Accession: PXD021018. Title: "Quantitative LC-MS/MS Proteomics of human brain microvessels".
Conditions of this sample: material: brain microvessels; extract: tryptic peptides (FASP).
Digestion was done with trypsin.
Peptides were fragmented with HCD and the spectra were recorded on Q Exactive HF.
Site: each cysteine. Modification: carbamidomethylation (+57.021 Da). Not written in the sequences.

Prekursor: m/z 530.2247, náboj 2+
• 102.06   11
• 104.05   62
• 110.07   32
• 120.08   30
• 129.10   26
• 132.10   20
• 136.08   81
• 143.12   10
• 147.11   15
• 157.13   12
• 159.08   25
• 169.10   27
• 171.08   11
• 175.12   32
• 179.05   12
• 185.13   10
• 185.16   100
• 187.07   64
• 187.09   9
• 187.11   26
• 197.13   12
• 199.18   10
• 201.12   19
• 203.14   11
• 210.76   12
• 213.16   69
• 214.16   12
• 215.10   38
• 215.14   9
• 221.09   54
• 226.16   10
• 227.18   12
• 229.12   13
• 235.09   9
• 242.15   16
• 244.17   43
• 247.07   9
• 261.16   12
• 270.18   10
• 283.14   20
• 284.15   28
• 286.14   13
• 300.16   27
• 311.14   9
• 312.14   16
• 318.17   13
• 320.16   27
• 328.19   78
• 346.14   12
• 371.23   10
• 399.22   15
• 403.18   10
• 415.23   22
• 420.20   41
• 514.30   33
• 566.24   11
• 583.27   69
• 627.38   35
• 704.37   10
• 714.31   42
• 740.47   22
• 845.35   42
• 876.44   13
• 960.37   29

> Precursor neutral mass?
By the relation M = (m/z − 1.00728) × 2, M is 1058.435 Da.

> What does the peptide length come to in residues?
It has 9 residues.

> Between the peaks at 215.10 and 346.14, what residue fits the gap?
With a residue mass of 131.04, methionine (M) matches the gap of 131.04.

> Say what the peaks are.
104.05: immonium M
136.08: immonium Y
175.12: y1
187.11: a2
215.10: b2
346.14: b3
403.18: y4-NH3
420.20: y4
566.24: y5-NH3
583.27: y5
714.31: y6
845.35: y7
960.37: y8

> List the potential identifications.
VDMMYGGMR
Assignment confidence: 99%